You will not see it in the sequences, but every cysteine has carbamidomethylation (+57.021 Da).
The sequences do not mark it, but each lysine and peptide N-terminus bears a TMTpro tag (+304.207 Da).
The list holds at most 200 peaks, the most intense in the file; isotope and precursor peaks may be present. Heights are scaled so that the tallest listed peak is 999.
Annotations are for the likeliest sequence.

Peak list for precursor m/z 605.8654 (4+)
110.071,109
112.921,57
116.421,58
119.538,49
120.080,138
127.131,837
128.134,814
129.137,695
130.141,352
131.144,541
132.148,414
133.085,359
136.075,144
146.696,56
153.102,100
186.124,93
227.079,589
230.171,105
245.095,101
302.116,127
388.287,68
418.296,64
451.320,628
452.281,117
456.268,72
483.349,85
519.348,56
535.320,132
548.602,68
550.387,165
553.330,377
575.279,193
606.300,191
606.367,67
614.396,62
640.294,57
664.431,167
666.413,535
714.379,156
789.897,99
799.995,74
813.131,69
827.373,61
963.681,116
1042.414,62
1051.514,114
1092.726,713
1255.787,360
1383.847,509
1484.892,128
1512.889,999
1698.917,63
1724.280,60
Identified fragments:
ion	m/z
y1	451.32
y2	550.39
y3	664.43
b1	418.30
b3	963.68
b4	1092.73
b5	1255.79
b6	1383.85
b7	1512.89
a7	1484.89
immonium Y	136.08
tag reporter	127.13
tag reporter	128.13
tag reporter	129.14
tag reporter	130.14
tag reporter	131.14
tag reporter	132.15
Top hit: LLKEYQELMNVK (0.99)
Chemical formula: C92[13C]21H189N19[15N]6O29S
Precursor error: -0.2 ppm
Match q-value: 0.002

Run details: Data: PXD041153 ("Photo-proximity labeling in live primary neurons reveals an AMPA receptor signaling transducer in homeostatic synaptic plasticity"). Sampled organism(s): Rattus norvegicus. The digest was prepared with trypsin. Instrument: Orbitrap Exploris 480. Multiply charged fragments may be listed at their singly charged m/z, since the data were charge-deconvoluted.